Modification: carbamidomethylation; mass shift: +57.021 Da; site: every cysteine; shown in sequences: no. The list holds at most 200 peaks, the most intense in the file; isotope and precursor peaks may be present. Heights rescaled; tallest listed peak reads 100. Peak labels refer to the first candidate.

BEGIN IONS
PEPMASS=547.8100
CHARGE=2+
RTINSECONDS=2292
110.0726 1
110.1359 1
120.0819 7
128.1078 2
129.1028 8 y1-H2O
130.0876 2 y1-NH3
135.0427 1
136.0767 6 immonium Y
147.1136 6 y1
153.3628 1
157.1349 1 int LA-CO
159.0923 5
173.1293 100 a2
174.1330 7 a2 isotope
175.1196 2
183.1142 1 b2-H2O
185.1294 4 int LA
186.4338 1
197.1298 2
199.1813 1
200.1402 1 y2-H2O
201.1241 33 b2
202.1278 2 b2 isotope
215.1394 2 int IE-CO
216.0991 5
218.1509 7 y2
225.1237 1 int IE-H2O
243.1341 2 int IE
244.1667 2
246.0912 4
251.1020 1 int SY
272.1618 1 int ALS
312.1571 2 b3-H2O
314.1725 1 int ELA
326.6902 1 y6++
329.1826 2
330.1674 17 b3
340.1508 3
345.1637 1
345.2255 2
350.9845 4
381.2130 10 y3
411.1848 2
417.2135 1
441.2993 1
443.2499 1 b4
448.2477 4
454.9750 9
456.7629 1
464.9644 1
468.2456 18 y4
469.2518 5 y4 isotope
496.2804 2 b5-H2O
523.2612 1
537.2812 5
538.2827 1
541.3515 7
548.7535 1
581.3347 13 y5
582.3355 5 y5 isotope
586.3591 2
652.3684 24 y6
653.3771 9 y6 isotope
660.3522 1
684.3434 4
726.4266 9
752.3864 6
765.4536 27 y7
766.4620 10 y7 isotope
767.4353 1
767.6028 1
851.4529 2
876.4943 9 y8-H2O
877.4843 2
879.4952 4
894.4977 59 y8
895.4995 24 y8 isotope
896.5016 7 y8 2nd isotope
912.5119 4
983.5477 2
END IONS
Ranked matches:
- SIELALSYAK [99%]
Modified residues: none | Molecular formula: C50H83N11O16 | Calculated mass: 1093.6019 Da | Matched intensity: 78% | Protein match: Rho GTPase-activating protein 29 (ARHGAP29, Q52LW3) | Precursor neutral mass: 1093.605 Da | Order not fixed by the main ion series: S1-I2

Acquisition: Material from Homo sapiens was analysed. For these spectra the fragmentation method was HCD.